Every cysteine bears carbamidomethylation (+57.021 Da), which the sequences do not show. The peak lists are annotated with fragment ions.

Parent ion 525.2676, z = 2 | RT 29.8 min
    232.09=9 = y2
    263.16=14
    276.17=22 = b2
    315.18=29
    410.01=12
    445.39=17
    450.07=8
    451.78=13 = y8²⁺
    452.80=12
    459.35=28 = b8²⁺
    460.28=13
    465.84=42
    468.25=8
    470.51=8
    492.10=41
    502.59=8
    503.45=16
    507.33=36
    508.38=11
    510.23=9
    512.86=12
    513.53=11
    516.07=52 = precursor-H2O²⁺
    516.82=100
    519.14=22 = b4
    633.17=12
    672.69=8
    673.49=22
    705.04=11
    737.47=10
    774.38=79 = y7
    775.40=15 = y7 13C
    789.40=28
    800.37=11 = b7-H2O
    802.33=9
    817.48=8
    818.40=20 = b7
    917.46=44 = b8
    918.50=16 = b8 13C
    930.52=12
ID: FQDKLGEVN, probability 99%
Mods: none; Chemical formula: C46H72N12O16; Calculated monoisotopic mass: 1048.5189 Da; Precursor error: +1.6 ppm; Bond coverage: 5 of 8; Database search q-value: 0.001; Source protein: Apolipoprotein A-IV (APOA4, P06727); Position in protein: 62-70; Protein's organism: Homo sapiens; Peptide ends: one end was not made by the enzyme

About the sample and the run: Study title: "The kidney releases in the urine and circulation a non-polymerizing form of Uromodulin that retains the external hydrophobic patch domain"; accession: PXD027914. Source organism: Homo sapiens. Conditions of this sample: method: Orbitrap Fusion Lumos, chymotrypsin digest, CID. The digestion used chymotrypsin. Which fragmentation method? CID. Fragments were measured at unit resolution, so match them within 0.5 m/z.